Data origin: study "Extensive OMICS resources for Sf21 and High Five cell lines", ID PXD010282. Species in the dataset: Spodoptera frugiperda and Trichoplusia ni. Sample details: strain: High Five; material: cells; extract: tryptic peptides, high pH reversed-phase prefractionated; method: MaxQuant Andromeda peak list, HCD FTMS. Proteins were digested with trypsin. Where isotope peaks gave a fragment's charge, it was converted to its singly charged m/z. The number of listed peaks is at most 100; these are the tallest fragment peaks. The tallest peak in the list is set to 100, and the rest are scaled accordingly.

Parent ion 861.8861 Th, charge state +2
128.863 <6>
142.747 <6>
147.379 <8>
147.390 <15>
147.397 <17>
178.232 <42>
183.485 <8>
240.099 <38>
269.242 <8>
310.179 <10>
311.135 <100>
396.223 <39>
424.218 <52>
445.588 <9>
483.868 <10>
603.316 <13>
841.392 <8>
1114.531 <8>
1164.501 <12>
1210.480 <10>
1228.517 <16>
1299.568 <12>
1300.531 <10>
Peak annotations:
310.179 → y2
841.392 → y7
1228.517 → y10
1299.568 → y11
240.099 → b2
311.135 → b3
424.218 → b4
396.223 → a4
Proposed sequence: [Gln->pyro-Glu]-QQALAEEEAAM[Oxidation]NQYK (prob. 90%)
Mods: cyclisation to pyroglutamate on the N-terminus and oxidation on M11 | Formula: C72H111N19O28S | Calculated monoisotopic mass: 1721.7567 Da | Intensity explained: 60% | Neutral mass: 1721.758 Da